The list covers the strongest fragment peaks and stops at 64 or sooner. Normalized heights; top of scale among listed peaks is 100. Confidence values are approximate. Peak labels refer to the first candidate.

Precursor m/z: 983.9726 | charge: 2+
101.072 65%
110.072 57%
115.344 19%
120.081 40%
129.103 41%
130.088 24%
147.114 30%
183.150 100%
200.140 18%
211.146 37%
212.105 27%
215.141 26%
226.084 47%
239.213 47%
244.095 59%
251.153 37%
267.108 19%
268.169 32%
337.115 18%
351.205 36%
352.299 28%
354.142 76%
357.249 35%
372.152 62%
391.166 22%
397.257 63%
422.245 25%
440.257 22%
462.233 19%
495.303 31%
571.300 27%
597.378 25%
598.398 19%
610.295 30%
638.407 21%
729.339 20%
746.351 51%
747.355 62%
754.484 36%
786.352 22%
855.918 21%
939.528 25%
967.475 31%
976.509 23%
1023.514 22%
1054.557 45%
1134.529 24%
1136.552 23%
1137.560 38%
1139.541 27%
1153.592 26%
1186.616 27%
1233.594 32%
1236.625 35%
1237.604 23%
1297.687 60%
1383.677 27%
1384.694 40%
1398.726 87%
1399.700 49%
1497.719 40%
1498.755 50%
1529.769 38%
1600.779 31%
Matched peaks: 147.114 is y1; 351.205 is y3; 746.351 is y6; 1136.552 is y9; 244.095 is b2; 372.152 is b3; 129.103 is y1-H2O; 130.088 is y1-NH3; 462.233 is y4-H2O; 226.084 is b2-H2O; 354.142 is b3-H2O; 101.072 is imm Q; 110.072 is imm H; 120.081 is imm F
Potential peptides:
1) ENQVNFVNYIHEEFGK (fairly high)
Formula: C89H127N23O28 | Monoisotopic mass: 1965.9221 Da | Precursor mass error: +4.3 ppm | Cleavages seen: 6 of 15 | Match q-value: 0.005 | Protein match: Succinate dehydrogenase assembly factor 1, mitochondrial (SDH6, Q3E785) | Organism: Saccharomyces cerevisiae | Precursor neutral mass: 1965.931 Da

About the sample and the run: Species sampled: Saccharomyces cerevisiae. Recorded for this sample: material: mitochondria; genotype: fmp40 deletion; method: Orbitrap Exploris 480, DDA positive mode. Peptides were generated by digestion with trypsin. Fragmentation = HCD.